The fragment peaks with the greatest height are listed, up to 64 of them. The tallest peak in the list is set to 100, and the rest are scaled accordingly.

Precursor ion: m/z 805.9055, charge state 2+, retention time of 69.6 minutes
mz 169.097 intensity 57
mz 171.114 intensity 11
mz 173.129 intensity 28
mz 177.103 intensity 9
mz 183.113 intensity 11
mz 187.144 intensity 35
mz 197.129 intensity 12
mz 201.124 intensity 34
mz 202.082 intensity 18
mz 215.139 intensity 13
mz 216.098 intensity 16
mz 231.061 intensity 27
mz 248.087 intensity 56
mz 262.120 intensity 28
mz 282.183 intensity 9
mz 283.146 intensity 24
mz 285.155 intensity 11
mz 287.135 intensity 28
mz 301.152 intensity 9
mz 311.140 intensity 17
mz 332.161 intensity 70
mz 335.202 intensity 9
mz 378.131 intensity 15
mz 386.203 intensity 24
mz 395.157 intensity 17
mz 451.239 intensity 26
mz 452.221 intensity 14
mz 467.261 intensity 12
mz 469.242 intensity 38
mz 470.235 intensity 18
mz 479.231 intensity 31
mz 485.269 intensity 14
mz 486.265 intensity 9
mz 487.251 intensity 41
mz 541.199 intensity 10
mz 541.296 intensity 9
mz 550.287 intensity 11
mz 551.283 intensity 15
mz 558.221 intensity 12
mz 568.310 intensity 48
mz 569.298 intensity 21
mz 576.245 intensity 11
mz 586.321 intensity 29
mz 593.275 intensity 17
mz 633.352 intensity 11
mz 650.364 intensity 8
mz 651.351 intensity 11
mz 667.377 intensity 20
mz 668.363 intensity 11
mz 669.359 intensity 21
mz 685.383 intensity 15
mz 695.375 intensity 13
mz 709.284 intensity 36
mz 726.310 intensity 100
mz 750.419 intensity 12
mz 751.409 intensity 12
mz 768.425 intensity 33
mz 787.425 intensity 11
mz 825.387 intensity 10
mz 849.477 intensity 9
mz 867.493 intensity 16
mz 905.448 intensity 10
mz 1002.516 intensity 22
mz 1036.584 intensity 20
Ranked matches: {"TVTNAVVTVPAYFND": "99%"}
Elemental formula: C73H111N17O24; Error: -1.5 ppm; Intensity explained: 71%; Bond coverage: 9 of 14; Source protein: Heat shock cognate 71 kDa protein (HSPA8, P11142); Organism: Homo sapiens; Order not fixed by the main ion series: T1-V2, T3-A5, P10-A11, N14-D15
Peaks accounted for: y(2) (248.087), y(3) (395.157), y(4) (558.221), y(6) (726.310), y(7) (825.387), b(2) (201.124), b(5) (487.251), b(6) (586.321), b(7) (685.383), y(2)-NH3 (231.061), y(3)-NH3 (378.131), y(4)-NH3 (541.199), y(6)-NH3 (709.284), b(2)-H2O (183.113), b(5)-H2O (469.242), b(6)-H2O (568.310), b(6)-NH3 (569.298), b(7)-H2O (667.377), b(7)-NH3 (668.363), b(8)-H2O (768.425), b(9)-H2O (867.493), a(2) (173.129), internal-PA (169.097), internal-AV (171.114), internal-VP (197.129), internal-TN (216.098), internal-FN (262.120), internal-YF-CO (283.146), internal-NAV (285.155), internal-TNA (287.135), internal-YF (311.140), internal-PAY (332.161), internal-VTNA (386.203), internal-PAYF (479.231), internal-PAYFN (593.275)

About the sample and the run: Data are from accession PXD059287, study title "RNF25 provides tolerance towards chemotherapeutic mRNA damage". Sample source (organism): Homo sapiens. The sample: strain: HAP1; material: cells; dose: 5 µM; time: 4 hours; extract: diGly (ubiquitin remnant) peptide enrichment. The enzyme used for digestion was trypsin. Mass spectrometer: Q Exactive Plus. Fragmentation method: HCD.